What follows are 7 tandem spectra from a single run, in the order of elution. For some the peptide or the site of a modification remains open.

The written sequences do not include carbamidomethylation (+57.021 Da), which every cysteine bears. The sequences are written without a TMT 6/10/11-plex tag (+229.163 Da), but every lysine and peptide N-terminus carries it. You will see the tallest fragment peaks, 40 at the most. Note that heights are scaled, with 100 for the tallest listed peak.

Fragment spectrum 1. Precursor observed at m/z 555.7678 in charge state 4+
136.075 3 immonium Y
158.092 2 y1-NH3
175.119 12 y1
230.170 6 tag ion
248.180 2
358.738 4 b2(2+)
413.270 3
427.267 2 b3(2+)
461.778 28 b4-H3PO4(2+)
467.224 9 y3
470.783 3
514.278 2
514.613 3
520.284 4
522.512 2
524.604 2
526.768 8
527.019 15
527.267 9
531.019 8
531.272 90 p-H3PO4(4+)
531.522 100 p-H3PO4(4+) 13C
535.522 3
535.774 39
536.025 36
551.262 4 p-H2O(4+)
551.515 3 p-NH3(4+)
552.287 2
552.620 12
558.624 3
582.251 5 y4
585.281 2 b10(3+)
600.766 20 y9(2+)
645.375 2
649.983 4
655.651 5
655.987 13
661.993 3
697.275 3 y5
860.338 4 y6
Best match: EKHS(ph)PSRYDDYER (0.98)
Elemental formula: C87[13C]8H145N24[15N]2O33P; Intensity explained: 62%

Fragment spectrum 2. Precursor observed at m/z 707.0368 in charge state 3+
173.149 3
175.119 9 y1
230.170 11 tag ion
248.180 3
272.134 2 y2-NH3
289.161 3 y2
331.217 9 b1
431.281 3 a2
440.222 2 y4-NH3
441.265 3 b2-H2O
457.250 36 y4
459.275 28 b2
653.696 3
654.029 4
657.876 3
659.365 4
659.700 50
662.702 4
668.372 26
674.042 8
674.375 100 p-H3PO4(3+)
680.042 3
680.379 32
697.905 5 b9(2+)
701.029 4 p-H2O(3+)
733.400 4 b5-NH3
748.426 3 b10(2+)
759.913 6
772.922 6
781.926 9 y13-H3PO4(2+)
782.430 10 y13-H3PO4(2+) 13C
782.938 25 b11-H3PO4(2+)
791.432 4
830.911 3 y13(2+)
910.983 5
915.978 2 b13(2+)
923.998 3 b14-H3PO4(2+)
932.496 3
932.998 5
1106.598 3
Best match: TQPPPSAEKTS(ph)PANR (0.98)
Elemental formula: C82[13C]8H150N23[15N]2O31P; Intensity explained: 61%

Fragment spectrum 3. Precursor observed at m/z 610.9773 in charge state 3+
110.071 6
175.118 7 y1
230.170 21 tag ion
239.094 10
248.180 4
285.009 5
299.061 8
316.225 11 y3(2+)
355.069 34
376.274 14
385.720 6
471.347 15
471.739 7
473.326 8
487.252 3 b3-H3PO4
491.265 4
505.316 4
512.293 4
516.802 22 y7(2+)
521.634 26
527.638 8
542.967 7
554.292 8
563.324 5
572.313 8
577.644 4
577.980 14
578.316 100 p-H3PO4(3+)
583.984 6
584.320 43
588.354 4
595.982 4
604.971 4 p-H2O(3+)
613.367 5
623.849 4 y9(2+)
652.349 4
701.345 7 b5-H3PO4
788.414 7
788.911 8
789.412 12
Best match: GMS(ph)VDSAQDVKR (0.90)
Elemental formula: C67[13C]8H130N19[15N]2O27PS; Intensity explained: 37%

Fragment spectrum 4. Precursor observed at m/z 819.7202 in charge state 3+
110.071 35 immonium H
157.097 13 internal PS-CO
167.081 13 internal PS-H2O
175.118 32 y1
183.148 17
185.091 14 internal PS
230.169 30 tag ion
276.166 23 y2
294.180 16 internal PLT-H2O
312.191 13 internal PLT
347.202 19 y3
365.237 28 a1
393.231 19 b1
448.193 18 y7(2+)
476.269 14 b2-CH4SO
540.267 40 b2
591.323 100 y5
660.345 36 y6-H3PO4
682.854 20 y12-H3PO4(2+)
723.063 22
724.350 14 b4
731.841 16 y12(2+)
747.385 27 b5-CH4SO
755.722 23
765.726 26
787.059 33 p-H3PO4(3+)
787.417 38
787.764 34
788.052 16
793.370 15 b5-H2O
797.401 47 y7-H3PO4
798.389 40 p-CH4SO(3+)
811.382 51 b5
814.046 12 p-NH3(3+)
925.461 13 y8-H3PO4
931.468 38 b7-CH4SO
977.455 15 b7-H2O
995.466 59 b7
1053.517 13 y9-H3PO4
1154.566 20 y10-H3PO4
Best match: YM(ox)PSSPSPLTQQHS(ph)PFATR (0.99)
Elemental formula: C102[13C]4H163N27[15N]O35PS; Intensity explained: 84%

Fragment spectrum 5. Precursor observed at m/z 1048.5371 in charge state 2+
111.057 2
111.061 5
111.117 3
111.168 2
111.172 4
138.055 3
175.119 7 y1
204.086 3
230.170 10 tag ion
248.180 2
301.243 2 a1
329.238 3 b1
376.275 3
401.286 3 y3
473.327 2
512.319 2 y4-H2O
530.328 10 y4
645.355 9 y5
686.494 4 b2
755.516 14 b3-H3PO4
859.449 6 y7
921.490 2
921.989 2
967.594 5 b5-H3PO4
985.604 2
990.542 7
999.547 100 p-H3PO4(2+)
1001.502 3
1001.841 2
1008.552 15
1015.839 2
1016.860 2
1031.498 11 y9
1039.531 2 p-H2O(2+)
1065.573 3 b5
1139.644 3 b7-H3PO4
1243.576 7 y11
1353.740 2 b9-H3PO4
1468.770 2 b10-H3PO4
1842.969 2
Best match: VKS(ph)PDGDVDDELLR (0.99)
Elemental formula: C81[13C]8H149N20[15N]2O33P; Intensity explained: 75%

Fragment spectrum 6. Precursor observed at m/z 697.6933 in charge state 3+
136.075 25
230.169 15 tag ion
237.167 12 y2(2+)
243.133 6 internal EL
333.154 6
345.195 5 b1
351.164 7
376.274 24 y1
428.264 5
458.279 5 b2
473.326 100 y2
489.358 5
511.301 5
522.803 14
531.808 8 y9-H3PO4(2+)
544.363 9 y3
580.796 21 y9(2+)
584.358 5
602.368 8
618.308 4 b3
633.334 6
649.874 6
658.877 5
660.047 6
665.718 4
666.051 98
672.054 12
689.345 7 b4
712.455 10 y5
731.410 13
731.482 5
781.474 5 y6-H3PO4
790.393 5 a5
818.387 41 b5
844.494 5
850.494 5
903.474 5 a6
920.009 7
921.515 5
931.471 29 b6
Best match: DICAELPPSS(ph)PAAPK (0.90); alternatively DICAELPPS(ph)SPAAPK (0.05)
The site of the modification is ambiguous.
Elemental formula: C83[13C]8H150N19[15N]2O30PS; Intensity explained: 55%

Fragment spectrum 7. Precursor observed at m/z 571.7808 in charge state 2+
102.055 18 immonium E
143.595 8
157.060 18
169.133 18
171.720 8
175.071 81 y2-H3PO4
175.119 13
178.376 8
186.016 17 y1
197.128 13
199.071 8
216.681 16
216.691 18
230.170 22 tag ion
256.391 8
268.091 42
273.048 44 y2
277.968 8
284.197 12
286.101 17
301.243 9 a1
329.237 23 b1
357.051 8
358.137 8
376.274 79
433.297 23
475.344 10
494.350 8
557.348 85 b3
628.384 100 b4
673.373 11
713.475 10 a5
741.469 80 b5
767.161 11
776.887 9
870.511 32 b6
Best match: VLDALESS(ph) (0.60); alternatively VLDALES(ph)S (0.35)
The site of the modification is ambiguous.

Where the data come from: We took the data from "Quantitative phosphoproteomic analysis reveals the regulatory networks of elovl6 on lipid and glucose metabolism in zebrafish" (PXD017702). The material is from Danio rerio. Sample conditions: material: liver; extract: IMAC phosphopeptide enrichment; tmt mix: wild type and elovl6 knockout livers. The proteins had been digested by trypsin. Acquisition details: instrument Q Exactive Plus, fragmentation HCD.